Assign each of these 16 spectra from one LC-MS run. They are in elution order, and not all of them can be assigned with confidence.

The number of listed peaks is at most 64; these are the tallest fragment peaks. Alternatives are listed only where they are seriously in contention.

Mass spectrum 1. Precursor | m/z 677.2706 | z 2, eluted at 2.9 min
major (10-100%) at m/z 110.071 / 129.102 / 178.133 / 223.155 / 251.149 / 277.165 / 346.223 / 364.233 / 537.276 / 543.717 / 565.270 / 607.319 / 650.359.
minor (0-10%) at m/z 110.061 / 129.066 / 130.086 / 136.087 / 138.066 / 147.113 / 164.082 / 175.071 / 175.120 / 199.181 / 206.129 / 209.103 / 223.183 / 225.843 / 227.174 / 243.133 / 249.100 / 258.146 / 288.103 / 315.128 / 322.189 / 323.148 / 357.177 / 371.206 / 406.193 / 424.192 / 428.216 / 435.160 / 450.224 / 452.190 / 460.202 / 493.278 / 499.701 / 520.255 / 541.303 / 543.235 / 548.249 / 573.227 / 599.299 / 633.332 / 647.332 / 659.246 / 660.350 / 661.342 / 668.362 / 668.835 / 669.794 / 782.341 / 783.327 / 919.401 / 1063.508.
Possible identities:
1) SSMEHSMNSSEK | fairly high
Ions assigned:
110.07,immonium H
129.10,y1-H2O
130.09,y1-NH3
147.11,y1
782.34,y7
175.07,b2
919.40,y8
288.10,b3-H2O
460.20,y8++
258.15,y2-H2O
659.25,b6
435.16,b4
450.22,y4

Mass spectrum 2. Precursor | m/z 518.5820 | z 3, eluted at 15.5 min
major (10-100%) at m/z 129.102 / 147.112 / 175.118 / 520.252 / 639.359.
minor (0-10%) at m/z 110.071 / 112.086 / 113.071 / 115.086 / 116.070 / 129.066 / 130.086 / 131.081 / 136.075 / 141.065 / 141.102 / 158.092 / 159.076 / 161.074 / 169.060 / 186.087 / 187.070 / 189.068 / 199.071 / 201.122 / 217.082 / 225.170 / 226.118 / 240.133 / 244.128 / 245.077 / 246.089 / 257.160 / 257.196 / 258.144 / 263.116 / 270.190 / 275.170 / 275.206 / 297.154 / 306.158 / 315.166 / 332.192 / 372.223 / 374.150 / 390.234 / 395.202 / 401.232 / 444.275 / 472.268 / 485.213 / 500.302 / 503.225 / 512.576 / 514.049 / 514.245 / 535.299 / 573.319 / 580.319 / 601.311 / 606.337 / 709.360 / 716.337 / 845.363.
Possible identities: none found

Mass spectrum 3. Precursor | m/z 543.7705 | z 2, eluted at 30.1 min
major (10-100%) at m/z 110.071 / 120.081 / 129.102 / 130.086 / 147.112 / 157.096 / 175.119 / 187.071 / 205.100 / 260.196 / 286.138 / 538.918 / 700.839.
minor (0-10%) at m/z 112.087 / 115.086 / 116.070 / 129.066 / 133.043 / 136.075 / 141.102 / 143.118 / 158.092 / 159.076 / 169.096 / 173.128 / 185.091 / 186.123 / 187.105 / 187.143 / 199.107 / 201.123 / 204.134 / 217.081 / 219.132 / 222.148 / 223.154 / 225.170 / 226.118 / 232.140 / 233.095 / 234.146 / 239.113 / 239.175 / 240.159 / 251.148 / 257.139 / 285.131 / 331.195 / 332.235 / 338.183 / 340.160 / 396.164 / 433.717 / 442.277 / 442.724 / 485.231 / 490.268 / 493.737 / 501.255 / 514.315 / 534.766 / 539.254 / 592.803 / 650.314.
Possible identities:
1) TTHLMFHTV | very low
Ions assigned:
110.07,immonium H
120.08,immonium F
534.77,precursor-H2O++
442.72,y7++
340.16,b3
338.18,y3-H2O
185.09,b2-H2O
433.72,y7-H2O++
485.23,b8++
219.13,y2
201.12,y2-H2O

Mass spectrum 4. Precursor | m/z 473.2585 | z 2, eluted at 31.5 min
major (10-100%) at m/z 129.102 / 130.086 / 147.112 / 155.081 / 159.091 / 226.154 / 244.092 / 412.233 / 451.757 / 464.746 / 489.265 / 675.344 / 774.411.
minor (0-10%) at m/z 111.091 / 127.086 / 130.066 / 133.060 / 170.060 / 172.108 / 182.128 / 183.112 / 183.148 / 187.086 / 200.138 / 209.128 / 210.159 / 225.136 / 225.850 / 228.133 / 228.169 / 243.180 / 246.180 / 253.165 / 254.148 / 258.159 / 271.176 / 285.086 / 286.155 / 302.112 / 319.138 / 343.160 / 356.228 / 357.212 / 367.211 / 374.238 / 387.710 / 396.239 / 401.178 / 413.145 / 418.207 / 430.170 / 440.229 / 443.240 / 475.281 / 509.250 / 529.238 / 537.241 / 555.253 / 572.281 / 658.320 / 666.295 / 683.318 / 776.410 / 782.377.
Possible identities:
1) (carb)-KVWDQVK | fairly high
Ions assigned:
464.75,precursor-NH3++
129.10,y1-H2O
675.34,y5
774.41,y6
147.11,y1
489.27,y4
130.09,y1-NH3
244.09,internal-DQ
159.09,immonium W
374.24,y3
271.18,b2
430.17,internal-WDQ
246.18,y2
357.21,y3-NH3
302.11,internal-WD
172.11,b1
356.23,y3-H2O
572.28,b4
529.24,internal-VWDQ
286.16,internal-VW
555.25,b4-NH3
254.15,b2-NH3
253.17,b2-H2O
200.14,internal-QV-CO
243.18,a2
440.23,b3-NH3
228.17,y2-H2O
343.16,internal-DQV
401.18,internal-VWD
258.16,internal-VW-CO
228.13,internal-QV
658.32,y5-NH3
683.32,b5-NH3
387.71,y6++
782.38,b6-NH3

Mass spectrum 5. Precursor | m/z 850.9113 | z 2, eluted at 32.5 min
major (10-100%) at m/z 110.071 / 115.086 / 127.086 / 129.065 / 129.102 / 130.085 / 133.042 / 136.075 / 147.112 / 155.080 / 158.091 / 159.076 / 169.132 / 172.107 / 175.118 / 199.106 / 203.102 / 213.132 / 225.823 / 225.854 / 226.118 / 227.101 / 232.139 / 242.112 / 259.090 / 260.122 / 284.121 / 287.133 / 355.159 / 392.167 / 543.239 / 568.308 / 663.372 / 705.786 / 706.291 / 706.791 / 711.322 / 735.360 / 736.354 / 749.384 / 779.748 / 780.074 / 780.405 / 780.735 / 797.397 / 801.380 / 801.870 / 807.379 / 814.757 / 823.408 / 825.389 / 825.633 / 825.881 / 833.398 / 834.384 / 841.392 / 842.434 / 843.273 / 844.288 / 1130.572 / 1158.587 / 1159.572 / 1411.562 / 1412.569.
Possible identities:
1) RTPAPPEPGSPAPGEGPS | low
Ions assigned:
543.24,y6
1158.59,b12
749.38,b7
203.10,y2
260.12,y3
242.11,y3-H2O
711.32,y8

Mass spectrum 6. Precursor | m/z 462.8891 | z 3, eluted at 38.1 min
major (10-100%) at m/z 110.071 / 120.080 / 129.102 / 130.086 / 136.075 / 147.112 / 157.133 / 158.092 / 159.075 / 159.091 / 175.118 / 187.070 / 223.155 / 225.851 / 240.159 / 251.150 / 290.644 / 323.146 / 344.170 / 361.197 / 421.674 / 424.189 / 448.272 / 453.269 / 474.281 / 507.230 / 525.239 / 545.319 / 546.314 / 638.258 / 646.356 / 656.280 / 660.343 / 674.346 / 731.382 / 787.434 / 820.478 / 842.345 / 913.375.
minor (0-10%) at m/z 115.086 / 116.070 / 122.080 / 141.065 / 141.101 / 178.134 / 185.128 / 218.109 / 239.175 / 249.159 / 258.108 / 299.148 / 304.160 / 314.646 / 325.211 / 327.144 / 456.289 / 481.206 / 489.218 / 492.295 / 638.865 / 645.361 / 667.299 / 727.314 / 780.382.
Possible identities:
1) (cam)-GAHTTMADALWR | low
2) GAH(cam)TTMADALWR | very low
Too few site-determining ions to place the modification firmly.
Ions assigned under the best match:
110.07,immonium H
361.20,y2
660.34,y5
474.28,y3
545.32,y4
175.12,y1
159.09,immonium W
507.23,b5-H2O
656.28,b6
525.24,b5
731.38,y6
842.35,b8
421.67,b8++
158.09,a2
187.07,internal-AD
323.15,b3
913.38,b9
159.08,internal-AD-CO
344.17,y2-NH3
424.19,b4
157.13,internal-AL-CO
185.13,internal-AL
727.31,b7
258.11,internal-ADA

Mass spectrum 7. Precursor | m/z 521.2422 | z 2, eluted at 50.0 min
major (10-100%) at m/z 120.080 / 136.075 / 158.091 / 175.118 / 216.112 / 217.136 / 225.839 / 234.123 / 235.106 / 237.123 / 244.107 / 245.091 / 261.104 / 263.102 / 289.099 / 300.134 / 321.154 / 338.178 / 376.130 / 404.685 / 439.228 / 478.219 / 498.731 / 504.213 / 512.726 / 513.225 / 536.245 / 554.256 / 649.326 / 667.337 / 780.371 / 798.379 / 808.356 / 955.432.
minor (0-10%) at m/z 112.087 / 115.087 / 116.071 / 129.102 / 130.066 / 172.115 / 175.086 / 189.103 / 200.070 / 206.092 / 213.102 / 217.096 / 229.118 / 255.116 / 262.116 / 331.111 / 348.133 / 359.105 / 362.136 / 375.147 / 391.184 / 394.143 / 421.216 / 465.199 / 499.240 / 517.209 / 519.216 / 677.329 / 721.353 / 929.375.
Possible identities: no peptide assigned

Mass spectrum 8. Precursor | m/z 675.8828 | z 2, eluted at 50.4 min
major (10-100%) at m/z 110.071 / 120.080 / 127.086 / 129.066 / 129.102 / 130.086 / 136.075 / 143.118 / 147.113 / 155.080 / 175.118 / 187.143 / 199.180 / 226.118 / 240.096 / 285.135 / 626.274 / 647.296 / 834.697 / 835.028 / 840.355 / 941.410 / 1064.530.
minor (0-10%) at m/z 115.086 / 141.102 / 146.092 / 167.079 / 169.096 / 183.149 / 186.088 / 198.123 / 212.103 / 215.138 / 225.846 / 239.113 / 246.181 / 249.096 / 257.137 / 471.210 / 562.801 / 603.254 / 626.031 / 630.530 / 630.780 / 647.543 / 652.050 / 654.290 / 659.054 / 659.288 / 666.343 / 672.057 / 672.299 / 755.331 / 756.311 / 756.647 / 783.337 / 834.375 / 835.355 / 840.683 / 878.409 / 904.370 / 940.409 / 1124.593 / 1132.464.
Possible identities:
1) ILGK(cam)C(cam)VVMFVK | very low
2) ILGKC(cam)VVM(cam)FVK | very low
Too few site-determining ions to place the modification firmly.
Ions assigned under the best match:
120.08,immonium F
129.10,y1-H2O
147.11,y1
130.09,y1-NH3
199.18,a2
562.80,y9++
1124.59,y9
246.18,y2

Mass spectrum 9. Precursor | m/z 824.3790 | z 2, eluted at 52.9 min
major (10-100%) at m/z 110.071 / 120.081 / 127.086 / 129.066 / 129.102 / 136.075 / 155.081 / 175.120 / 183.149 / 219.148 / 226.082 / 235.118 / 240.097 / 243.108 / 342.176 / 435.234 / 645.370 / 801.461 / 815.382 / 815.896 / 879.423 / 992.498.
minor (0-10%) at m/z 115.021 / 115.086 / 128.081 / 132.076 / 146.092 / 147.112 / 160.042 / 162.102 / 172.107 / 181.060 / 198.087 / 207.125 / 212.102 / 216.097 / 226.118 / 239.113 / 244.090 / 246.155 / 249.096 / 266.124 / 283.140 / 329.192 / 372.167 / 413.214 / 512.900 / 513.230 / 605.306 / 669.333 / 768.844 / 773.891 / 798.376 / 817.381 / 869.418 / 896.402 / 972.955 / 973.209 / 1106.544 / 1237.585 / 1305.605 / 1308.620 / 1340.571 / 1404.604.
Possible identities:
1) QDVDD(-h2o)EYGVSQALAR | very low
2) QDVD(-h2o)DEYGVSQALAR | very low
3) QDVDDE(-h2o)YGVSQALAR | very low
Too few site-determining ions to place the modification firmly.
Ions assigned under the best match:
175.12,y1
815.38,precursor-H2O++
645.37,y6
136.08,immonium Y
801.46,y8
226.08,b2-H2O
216.10,a2
1305.61,y12
244.09,b2
246.16,y2

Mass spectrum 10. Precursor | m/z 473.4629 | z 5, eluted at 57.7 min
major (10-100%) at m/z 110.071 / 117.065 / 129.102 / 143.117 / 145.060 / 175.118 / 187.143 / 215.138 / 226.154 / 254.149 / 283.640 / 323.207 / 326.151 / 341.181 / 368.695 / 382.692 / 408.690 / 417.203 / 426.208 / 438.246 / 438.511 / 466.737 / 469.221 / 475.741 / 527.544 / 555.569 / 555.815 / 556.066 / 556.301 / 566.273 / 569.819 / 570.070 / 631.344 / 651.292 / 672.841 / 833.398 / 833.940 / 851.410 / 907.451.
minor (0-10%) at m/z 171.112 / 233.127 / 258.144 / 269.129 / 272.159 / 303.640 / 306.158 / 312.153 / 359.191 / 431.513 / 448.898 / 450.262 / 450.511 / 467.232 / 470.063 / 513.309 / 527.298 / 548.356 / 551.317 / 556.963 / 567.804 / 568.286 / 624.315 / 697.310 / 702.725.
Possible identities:
1) SGITIPKPPKPPDKPLMPYMR | high
Ions assigned:
566.27,y4
323.21,internal-PKP
283.64,y4++
556.30,y14+++
833.94,y14++
672.84,y11++
175.12,y1
145.06,b2
117.07,a2
469.22,y3
907.45,y7
631.34,y16+++
341.18,b4-H2O
254.15,internal-GIT-H2O
448.90,y11+++
548.36,internal-PKPPK
359.19,b4
272.16,internal-GIT
697.31,y5
702.73,y18+++
258.14,b3
551.32,b6-H2O
624.32,y10++
306.16,y2
470.06,precursor-NH3^5

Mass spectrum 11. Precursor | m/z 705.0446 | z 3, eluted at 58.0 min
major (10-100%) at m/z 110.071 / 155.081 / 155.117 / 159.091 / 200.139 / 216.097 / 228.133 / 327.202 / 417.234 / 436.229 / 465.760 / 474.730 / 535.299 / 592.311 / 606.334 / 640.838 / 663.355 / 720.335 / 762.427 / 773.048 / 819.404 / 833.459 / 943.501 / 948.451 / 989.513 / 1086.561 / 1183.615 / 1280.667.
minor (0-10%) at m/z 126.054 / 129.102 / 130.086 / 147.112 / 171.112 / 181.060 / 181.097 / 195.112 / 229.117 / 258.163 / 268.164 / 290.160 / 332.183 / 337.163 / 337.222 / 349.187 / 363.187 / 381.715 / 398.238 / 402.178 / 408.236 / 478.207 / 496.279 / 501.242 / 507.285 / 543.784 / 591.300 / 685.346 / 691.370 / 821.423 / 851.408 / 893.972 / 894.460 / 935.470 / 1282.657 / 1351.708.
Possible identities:
1) (cam)-AVVAQHVAPPPGIVEIDSEK | medium
Ions assigned:
640.84,y12++
200.14,a2
833.46,b8
228.13,b2
1086.56,y10
592.31,y11++
417.23,b8++
943.50,y18++
110.07,immonium H
1183.62,y11
1280.67,y12
663.36,b6
465.76,b9++
819.40,y7
436.23,internal-VAQH
762.43,b7
327.20,b3
155.08,internal-PG
720.34,y6
989.51,y9
591.30,y5
363.19,y3
381.72,b7++
543.78,y10++
268.16,internal-VAP
398.24,b4
349.19,internal-PPPG
147.11,y1
1351.71,y13
337.16,internal-AQH
332.18,b6++
130.09,y1-NH3
171.11,internal-VA
129.10,y1-H2O
195.11,internal-PP
229.12,internal-VE
893.97,y17++

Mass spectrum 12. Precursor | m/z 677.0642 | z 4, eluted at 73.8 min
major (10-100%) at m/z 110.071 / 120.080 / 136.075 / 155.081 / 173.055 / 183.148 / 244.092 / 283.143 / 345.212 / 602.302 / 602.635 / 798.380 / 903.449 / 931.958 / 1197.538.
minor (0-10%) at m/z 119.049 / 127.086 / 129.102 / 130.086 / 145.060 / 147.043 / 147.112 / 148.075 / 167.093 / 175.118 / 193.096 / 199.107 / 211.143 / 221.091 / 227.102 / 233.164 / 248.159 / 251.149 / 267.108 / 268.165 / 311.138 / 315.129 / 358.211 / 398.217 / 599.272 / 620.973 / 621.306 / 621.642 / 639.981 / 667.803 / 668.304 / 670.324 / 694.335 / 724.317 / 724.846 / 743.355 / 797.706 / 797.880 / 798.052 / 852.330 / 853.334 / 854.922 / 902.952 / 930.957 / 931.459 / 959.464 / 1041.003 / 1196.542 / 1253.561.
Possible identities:
1) DGAAYFYGPIFIHPEETEH(cam)EPTK | very low
2) DGAAYFYGPIFIH(cam)PEETEHEPTK | very low
3) DGAAYFYGPIFIHPEETEHE(cam)PTK | very low
4) DGAAYFYGPIFIHPEETE(cam)HEPTK | very low
Too few site-determining ions to place the modification firmly.
Ions assigned under the best match:
136.08,immonium Y
110.07,immonium H
120.08,immonium F
183.15,internal-PI-CO
244.09,b3
345.21,y3
173.06,b2
283.14,internal-YF-CO
155.08,internal-GP
211.14,internal-PI
127.09,internal-GP-CO
621.64,y15+++ 2nd isotope
959.46,y16++
221.09,internal-YG
315.13,b4
147.11,y1
129.10,y1-H2O
358.21,internal-PIF
398.22,internal-FIH
694.34,y17+++
248.16,y2
931.46,y15++ isotope
193.10,internal-YG-CO
743.36,y18+++
199.11,internal-PT
130.09,y1-NH3
639.98,y16+++
621.31,y15+++ isotope
1041.00,y17++
251.15,internal-IH
311.14,internal-YF
1253.56,y10
268.17,internal-GPI
797.71,y19+++
227.10,internal-PE
620.97,y15+++
145.06,a2
930.96,y15++

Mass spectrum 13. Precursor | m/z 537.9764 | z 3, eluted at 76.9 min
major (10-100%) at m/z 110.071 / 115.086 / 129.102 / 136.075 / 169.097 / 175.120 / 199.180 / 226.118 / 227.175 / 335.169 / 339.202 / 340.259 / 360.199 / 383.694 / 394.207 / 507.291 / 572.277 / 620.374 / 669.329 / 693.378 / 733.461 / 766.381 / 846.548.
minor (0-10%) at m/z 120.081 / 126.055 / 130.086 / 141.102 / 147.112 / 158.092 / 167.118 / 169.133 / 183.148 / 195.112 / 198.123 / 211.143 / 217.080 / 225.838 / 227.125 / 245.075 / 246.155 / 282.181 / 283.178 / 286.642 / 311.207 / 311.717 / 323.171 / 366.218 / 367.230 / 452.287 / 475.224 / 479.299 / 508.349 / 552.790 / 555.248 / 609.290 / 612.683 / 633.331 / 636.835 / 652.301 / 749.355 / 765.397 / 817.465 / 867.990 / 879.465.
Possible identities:
1) LILPAPQIPPPN(deam)NAR | fairly high
Ions assigned:
766.38,y7
383.69,y7++
226.12,internal-PQ
199.18,a2
227.18,b2
669.33,y6
572.28,y5
335.17,y6++
733.46,b7
394.21,internal-PAPQ
507.29,internal-PAPQI
339.20,internal-PQI
846.55,b8
360.20,y3
693.38,y13++
175.12,y1
340.26,b3
169.10,internal-PA
636.84,y12++
211.14,internal-LP
198.12,internal-PQ-CO
183.15,internal-LP-CO
282.18,internal-LPA
508.35,b5
141.10,internal-PA-CO
286.64,y5++
246.16,y2
552.79,y10++
652.30,y6-NH3
879.47,y8
195.11,internal-PP
749.36,y7-NH3
475.22,y4
158.09,y1-NH3
555.25,y5-NH3
167.12,internal-PP-CO

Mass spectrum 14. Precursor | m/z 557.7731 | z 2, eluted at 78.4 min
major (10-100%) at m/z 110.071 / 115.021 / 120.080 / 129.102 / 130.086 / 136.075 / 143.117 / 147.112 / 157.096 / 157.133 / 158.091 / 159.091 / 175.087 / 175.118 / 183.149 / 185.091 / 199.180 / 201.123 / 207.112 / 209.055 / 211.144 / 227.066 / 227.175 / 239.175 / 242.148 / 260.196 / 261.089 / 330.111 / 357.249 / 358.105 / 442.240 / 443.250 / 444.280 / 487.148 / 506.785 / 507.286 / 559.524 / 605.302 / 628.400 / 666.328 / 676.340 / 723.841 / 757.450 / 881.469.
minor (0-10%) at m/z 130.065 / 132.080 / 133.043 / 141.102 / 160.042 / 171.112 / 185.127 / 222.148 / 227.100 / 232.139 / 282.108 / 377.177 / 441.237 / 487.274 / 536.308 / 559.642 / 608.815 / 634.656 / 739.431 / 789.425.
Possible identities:
1) EN(-nh3)MEAISPLK | medium
Ions assigned:
227.07,b2
444.28,y4
129.10,y1-H2O
357.25,y3
757.45,y7
628.40,y6
147.11,y1
209.06,b2-H2O
487.15,b4
358.11,b3
130.09,y1-NH3
260.20,y2
330.11,a3
739.43,y7-H2O

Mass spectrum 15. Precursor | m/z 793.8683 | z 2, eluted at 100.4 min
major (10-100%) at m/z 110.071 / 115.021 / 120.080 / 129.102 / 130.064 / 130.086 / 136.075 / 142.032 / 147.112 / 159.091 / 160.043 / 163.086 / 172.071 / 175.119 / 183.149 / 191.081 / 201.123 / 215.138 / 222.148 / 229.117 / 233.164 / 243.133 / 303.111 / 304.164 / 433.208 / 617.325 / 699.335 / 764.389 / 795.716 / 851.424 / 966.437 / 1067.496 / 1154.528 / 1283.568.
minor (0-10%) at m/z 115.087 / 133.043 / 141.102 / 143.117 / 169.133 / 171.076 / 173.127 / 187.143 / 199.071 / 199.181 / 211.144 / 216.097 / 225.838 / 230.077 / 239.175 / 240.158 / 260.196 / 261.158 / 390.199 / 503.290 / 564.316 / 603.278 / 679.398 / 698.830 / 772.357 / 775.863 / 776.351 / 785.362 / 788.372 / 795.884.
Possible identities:
1) (carb)-FLESTDSFNNELK | fairly high
Ions assigned:
120.08,immonium F
191.08,b1
163.09,a1
1154.53,y10
304.16,b2
147.11,y1
129.10,y1-H2O
1283.57,y11
243.13,internal-LE
1067.50,y9
433.21,b3
851.42,y7
215.14,internal-LE-CO
130.09,y1-NH3
617.33,y5
699.34,y12++ isotope
764.39,y6
260.20,y2
698.83,y12++
785.36,precursor-NH3++
603.28,b5-H2O

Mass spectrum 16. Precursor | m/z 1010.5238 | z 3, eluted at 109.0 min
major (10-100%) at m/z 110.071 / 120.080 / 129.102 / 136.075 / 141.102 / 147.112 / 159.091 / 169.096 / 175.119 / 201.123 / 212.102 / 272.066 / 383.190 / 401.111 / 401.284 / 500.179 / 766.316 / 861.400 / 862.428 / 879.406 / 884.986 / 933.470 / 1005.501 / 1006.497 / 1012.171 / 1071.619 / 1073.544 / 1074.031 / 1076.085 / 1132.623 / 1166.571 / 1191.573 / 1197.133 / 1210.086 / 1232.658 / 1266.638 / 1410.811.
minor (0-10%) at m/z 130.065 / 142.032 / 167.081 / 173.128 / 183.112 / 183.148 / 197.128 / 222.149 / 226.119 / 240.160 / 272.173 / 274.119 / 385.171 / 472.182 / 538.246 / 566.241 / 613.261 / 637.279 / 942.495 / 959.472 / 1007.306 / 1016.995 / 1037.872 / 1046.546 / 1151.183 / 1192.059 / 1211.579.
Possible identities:
1) YSDSLAEIPAVDPNFPNKPPLTFDIIR | fairly high
Ions assigned:
1076.09,y19++
136.08,immonium Y
175.12,y1
879.41,b8
120.08,immonium F
1071.62,y9
212.10,internal-PN
884.99,y15++
169.10,internal-PA
1132.62,y20++
1232.66,y22++
1410.81,y12
201.12,internal-SL
383.19,internal-PAVD
1197.13,y21++
766.32,b7
141.10,internal-PA-CO
401.28,y3
861.40,b8-H2O
566.24,b5
173.13,internal-SL-CO
942.50,y16++
637.28,b6
538.25,a5
183.11,internal-SL-H2O

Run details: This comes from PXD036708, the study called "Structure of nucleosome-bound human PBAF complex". The specimen is from Homo sapiens. Recorded for this sample: strain: Expi293F; material: purified recombinant PBAF complex bound to acetylated nucleosome; treatment: DSS cross-linking with ADP-BeF3. Digestion of the proteins employed trypsin. Fragment spectra were generated by HCD and measured on Q Exactive.